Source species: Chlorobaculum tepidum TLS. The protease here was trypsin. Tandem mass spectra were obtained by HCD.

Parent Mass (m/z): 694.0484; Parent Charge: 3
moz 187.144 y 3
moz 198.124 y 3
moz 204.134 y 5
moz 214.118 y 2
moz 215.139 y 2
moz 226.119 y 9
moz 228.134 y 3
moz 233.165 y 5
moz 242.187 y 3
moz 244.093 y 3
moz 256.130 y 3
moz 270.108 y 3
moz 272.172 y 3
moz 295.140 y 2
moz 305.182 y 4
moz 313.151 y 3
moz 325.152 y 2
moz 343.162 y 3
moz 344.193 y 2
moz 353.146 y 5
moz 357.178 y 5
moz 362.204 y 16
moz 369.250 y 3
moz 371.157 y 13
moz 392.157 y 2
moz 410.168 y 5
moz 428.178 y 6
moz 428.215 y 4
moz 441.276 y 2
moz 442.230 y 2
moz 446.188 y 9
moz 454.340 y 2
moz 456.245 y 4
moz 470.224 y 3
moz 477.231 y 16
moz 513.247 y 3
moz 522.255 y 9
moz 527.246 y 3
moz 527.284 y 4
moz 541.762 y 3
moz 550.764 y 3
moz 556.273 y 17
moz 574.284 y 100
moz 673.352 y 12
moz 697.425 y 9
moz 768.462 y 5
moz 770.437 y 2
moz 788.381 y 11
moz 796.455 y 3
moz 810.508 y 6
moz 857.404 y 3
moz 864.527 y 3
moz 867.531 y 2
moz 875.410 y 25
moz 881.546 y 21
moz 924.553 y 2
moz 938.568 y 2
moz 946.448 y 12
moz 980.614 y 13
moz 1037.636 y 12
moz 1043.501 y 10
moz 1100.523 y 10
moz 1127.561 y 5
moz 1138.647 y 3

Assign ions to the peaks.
{"y2": 204.134, "y3": 305.182, "y4": 362.204, "y5": 477.231, "y6": 574.284, "y7": 673.352, "y8": 788.381, "y9": 875.410, "y10": 946.448, "y11": 1043.501, "y11++": 522.255, "y12": 1100.523, "y12++": 550.764, "b2": 242.187, "b4": 454.340, "b6": 697.425, "b7": 810.508, "b8": 881.546, "b8++": 441.276, "b9": 980.614, "b10": 1037.636, "y4-H2O": 344.193, "y6-H2O": 556.273, "y9-H2O": 857.404, "y11-H2O++": 513.247, "y12-H2O++": 541.762, "b8-NH3": 864.527, "int(VN)": 214.118, "int(GPA)": 226.119, "int(AVG)": 228.134, "int(NE)": 244.093, "int(PAS)": 256.130, "int(PN[Deamidated]G)": 270.108, "int(GPAS)": 313.151, "int(VNE-H2O)": 325.152, "int(VNE)": 343.162, "int(NEL)": 357.178, "int(PASD)": 371.157, "int(PN[Deamidated]GTG)": 428.178, "int(NELA)": 428.215, "int(IVNE)": 456.245, "int(PASDV)": 470.224}

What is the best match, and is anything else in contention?
* IKIVNELAVGPASDVPN[Deamidated]GTGK, firm, 99%

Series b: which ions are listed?
b2, b4, b6, b7, b8, b9 and b10.

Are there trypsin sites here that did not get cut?
Missed after K2; count 1.